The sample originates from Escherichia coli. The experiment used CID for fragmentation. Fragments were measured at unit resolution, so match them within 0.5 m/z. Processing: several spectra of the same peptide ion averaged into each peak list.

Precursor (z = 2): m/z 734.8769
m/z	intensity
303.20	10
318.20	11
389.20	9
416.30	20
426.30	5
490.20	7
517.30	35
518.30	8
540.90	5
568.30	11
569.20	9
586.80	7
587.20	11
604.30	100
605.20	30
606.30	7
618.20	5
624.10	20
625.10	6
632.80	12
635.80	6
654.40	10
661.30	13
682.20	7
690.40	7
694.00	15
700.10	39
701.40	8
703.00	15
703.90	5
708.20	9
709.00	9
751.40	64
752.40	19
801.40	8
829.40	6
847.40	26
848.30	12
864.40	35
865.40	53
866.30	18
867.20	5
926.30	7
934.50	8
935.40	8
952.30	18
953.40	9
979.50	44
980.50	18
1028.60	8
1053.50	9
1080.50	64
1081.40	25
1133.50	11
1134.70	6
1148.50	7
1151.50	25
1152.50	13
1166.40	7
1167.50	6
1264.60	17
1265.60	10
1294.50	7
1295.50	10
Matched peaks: {"y(5)": 604.30, "y(6)": 751.40, "y(9)": 1080.50, "b(8)": 865.40, "y(8)": 979.50, "y(7)": 864.40, "y(4)": 517.30, "b(8)-H2O or y(7)-NH3": 847.40, "y(10)": 1151.50, "y(9) M+1": 1081.40, "y(3)": 416.30, "y(6) M+1": 752.40, "b(9)": 952.30, "y(8) M+1": 980.50, "b(8) M+1": 866.30, "y(11)": 1264.60, "y(10) M+1": 1152.50, "y(11)²⁺": 632.80, "b(6)-H2O": 587.20, "y(10)-H2O": 1133.50, "b(3)": 318.20, "y(11) M+1": 1265.60, "y(2)": 303.20, "b(9) M+1": 953.40, "b(4)": 389.20, "b(10)": 1053.50, "y(4) M+1": 518.30, "a(7)": 690.40, "b(11)": 1166.40, "b(5)": 490.20, "b(11)-H2O": 1148.50, "b(12)": 1294.50, "b(11) M+1": 1167.50, "y(10)-H2O M+1": 1134.70, "y(9)²⁺": 540.90}
Putative peptide: GM[+15.9949]LATDLFSTLQR
How sure: 99%
Other possibilities: none
Formula: C63H105N17O21S | Share of listed intensity explained: 71% | Bond coverage: 11 of 12 | Protein match: Bifunctional NAD(P)H-hydrate repair enzyme Nnr (nnr, P31806) | Species: Escherichia coli | Residues whose order the peaks leave open: G1-M2